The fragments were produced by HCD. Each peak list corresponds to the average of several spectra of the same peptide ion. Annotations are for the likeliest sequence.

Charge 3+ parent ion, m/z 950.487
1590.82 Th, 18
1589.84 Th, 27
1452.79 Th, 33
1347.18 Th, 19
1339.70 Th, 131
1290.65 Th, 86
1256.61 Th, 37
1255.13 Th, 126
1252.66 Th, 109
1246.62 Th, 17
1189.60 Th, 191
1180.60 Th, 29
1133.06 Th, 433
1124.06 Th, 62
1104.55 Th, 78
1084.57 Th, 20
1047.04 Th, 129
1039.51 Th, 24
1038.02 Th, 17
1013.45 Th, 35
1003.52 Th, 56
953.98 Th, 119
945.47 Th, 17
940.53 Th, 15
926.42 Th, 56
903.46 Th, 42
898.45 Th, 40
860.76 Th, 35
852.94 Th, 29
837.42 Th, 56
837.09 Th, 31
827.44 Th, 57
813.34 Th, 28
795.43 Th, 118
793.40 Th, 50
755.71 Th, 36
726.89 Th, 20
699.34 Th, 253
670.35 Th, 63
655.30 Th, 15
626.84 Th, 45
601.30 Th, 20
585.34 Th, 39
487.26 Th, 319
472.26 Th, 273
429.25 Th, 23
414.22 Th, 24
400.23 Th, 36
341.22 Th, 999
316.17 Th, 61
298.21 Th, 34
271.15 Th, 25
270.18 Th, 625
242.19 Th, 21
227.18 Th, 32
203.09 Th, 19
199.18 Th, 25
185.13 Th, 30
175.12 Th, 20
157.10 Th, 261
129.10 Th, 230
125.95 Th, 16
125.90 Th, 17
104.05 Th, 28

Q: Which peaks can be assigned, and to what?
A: y1 +R (175.12); y4 +PAG (400.23); y5 +S (487.26); y7 +PD (699.34); y8 +K (827.44); y8^2 (414.22); y9 +I (940.53); y11 +GS (1084.57); y13 +PA (1252.66); y13^2 (626.84); y14 +S (1339.70); y14^2 (670.35); y15 +I (1452.79); y15^2 (726.89); y16 +H (1589.84); y16^2 (795.43); y17^2 +D (852.94); y18^2 +T (903.46); y19^2 +T (953.98); y20^2 +V (1003.52); y21^2 +S (1047.04); y22^2 +D (1104.55); y23^2 +G (1133.06); y24^2 +L (1189.60); y25^2 +M (1255.13); y25^3 (837.09); y26^2 +A (1290.65); y26^3 (860.76); y27^2 +L (1347.18); y27^3 (898.45); b1 +[Carbamyl]-I (157.10); b2 +L (270.18); b3 +A (341.22); b4 +M (472.26); b5 +L (585.34); y19-NH3^2 (945.47); y21-H2O^2 (1038.02); y23-H2O^2 (1124.06); y24-H2O^2 (1180.60); a1 (129.10); a2 (242.19); LA internal (185.13); AM internal (203.09); LAM internal (316.17); LAML internal (429.25); immonium M (104.05); y25^3 M+1 (837.42); y16 M+1 (1590.82)

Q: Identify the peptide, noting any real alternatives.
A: [Carbamyl]-ILAMLGDSVTTDHISPAGSIKPDSPAGR
Est. probability: 0.99